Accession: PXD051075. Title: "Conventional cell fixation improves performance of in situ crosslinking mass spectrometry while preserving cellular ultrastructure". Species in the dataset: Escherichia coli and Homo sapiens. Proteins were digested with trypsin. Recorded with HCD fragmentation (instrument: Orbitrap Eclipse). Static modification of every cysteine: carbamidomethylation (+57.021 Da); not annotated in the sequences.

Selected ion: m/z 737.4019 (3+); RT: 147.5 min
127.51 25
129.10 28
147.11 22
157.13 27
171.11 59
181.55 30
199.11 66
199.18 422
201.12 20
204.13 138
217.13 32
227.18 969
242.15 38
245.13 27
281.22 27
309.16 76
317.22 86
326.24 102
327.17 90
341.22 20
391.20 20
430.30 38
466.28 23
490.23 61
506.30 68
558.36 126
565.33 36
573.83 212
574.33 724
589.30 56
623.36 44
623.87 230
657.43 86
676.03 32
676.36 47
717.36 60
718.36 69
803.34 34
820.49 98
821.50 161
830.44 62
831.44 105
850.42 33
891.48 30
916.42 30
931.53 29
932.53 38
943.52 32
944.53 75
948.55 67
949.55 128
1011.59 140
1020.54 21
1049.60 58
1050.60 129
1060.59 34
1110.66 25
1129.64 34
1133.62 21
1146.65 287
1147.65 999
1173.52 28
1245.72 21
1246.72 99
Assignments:
157.13	a2
506.30	y8^2+
676.03	y16^3+
676.36	y16^3+ iso1
891.48	y14^2+
1011.59	y8
1110.66	y9
Hits:
#1 ALPFWNEEIVPQIKEGK[+56.0262]R [very low]
#2 VFIQSFNLQRHERTHLGK [very low]
#3 ALPFWNEEIVPQIK[+56.0262]EGKR [very low]
Observed mass: 2209.184 Da